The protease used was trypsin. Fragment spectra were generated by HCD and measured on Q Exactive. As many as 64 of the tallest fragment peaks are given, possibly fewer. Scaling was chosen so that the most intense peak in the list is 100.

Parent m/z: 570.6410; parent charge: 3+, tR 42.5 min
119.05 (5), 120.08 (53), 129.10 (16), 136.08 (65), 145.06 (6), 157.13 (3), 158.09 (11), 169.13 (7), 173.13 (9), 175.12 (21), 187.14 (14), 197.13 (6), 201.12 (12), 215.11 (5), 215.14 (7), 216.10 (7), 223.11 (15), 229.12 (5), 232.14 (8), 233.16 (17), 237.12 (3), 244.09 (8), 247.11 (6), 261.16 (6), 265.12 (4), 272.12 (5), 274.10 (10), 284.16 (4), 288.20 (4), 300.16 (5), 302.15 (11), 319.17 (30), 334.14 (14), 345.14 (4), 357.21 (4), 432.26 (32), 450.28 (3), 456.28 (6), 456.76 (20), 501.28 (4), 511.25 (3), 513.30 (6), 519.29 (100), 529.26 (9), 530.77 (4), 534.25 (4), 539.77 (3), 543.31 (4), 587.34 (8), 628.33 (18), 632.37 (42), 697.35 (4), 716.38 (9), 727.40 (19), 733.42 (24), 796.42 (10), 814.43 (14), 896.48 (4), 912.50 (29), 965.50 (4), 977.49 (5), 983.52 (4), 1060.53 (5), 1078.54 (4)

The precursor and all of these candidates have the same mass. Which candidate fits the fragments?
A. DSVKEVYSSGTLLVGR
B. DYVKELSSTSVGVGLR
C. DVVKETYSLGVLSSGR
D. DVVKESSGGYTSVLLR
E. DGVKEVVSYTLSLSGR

Which one? E, DGVKEVVSYTLSLSGR. The matched b and y ions number 2 for A, 2 for B, 4 for C, 2 for D and 17 for E.

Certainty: near certain, 99%
Assignments: 519.29 y5; 136.08 imm(Y); 632.37 y6; 432.26 y4; 319.17 y3; 733.42 y7; 175.12 y1; 727.40 b7; 628.33 b6; 814.43 b8; 187.14 int(TL-28); 201.12 int(LS); 302.15 y3-17; 158.09 y1-17; 796.42 b8-18; 529.26 b5; 173.13 int(LS-28); 232.14 y2; 215.14 int(TL); 197.13 int(TL-18); 456.28 int(VKEV); 247.11 int(YT-18); 145.06 a2; 977.49 b9; 1060.53 b10-18; 215.11 y2-17; 272.12 b3; 229.12 int(EV); 896.48 y8; 357.21 int(VKE); 965.50 y9-18; 265.12 int(YT); 501.28 y5-18; 1078.54 b10; 530.77 b10-18^2+; 983.52 y9; 511.25 b5-18; 539.77 b10^2+; 237.12 int(YT-28)
Probably co-isolated: FLSGELDFTNELPVEHFKR/4 at m/z 570.29, with 261.16 b2; 450.28 y3; 534.25 b5; 587.34 y4; 716.38 y5; 912.50 y7